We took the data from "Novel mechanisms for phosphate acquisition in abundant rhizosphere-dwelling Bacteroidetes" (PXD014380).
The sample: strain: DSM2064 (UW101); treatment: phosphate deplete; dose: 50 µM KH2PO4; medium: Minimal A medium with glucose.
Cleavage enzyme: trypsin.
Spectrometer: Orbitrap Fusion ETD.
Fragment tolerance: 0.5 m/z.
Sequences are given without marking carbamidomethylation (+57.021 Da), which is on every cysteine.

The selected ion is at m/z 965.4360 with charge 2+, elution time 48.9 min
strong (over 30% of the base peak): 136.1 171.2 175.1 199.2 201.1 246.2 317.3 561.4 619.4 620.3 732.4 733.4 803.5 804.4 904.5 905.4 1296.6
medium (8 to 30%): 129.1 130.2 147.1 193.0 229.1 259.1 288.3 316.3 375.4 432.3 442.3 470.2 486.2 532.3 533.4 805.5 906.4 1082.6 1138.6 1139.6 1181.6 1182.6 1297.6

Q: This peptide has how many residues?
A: Its length is 18 residues.

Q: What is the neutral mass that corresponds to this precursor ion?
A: Applying (m/z − 1.00728) × 2 yields 1928.857 Da.

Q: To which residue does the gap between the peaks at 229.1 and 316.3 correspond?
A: The gap is 87.2, which matches serine (S), residue mass 87.0.

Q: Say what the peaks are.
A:
147.1 y1 +K
246.2 y2 +V
375.4 y3 +E
561.4 y4 +W
1138.6 y10
1296.6 y12 +GT
229.1 b2 +DL
316.3 b3 +S
129.1 y1-18
532.3 y9-18^2
470.2 b5-17
201.1 a2
288.3 a3
1297.6 y12 isotope

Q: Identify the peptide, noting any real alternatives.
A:
  DLSGNFGTGNSSTMWEVK | very strong, 99%